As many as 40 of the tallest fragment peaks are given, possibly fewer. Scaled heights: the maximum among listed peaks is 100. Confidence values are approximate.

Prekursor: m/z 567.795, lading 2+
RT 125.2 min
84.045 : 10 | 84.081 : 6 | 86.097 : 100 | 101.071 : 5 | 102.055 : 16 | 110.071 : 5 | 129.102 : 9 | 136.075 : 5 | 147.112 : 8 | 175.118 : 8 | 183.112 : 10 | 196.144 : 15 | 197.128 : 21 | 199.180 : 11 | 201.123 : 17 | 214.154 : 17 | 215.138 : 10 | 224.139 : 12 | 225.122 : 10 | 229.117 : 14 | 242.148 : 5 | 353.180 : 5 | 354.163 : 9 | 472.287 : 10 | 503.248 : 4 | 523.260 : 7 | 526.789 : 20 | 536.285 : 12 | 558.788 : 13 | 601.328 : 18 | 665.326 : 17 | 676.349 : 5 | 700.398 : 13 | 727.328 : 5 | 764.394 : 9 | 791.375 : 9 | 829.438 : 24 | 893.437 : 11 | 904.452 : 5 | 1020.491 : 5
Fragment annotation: imm(E-H2O) 84.05, imm(L/I) 86.10, a1 101.07, imm(E) 102.06, y1 175.12, int(TL-H2O) 197.13, int(EV-CO) 201.12, a2 214.15, int(TL) 215.14, b2-H2O 224.14, b2-NH3 225.12, int(EV) 229.12, b2 242.15, b3-H2O 353.18, b3-NH3 354.16, y4-CH4SO 472.29, y4 536.29, parent-H2O^2+ 558.79, y5-CH4SO 601.33, y5 665.33, y6-CH4SO 700.40, y6 764.39, y7-CH4SO 829.44, y7 893.44
Call: QLEVETLM[+15.9949]R
Confidence in the match: almost certain, 99%
Chemical formula: C47H83N13O17S | Theoretical neutral mass: 1133.5751 Da | Matched intensity: 75% | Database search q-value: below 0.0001 | From protein: Lamin-B2 (lmnb2, B3DFN3) | Measured neutral mass: 1133.575 Da

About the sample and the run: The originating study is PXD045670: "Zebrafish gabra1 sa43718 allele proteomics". Sample organism: Danio rerio. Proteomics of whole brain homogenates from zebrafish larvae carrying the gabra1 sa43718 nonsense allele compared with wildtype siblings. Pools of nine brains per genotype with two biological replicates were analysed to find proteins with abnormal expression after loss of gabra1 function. Experimental condition: material: whole brain homogenate. Proteins were digested with trypsin. The mass spectrometer was Q Exactive.